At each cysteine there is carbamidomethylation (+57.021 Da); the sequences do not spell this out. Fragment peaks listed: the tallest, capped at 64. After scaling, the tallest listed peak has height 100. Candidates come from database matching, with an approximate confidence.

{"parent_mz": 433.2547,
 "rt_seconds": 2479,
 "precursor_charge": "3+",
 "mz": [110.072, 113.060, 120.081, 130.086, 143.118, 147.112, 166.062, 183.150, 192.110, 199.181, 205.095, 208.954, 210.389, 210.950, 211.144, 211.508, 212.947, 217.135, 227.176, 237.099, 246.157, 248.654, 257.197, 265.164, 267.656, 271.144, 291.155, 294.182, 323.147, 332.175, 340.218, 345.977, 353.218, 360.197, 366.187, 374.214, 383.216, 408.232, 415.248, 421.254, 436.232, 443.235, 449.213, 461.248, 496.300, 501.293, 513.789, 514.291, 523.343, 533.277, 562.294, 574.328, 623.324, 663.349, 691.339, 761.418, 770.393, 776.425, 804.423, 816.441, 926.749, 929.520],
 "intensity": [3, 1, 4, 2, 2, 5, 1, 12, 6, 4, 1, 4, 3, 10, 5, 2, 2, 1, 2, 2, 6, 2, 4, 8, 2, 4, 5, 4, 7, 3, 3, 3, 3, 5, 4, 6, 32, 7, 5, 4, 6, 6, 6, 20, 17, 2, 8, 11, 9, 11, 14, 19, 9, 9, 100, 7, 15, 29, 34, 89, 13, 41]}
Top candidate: LLADTPLLTGQR - 0.90
Precursor mass error: +1.6 ppm; Explained intensity: 10%; Cleavages seen: 5 of 11; Protein: H(+)-transporting two-sector ATPase (CHLRE_10g461050v5, A8I164); Residues: 214-225; Organism: Chlamydomonas reinhardtii; Order taken from the database: A3-T5, P6-L7, G10-R12
Fragment ions: a2 = 199.181, b2 = 227.176, y3 = 360.197, y4-H2O = 443.235, y4 = 461.248, b5 = 514.291, y5 = 574.328

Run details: Sample origin: Chlamydomonas reinhardtii. The sample: material: cells, membrane-enriched pellet; treatment: UV-B; time: 16 h; medium: High Salt Medium. The protease here was trypsin. Mass spectrometer used: Q Exactive HF.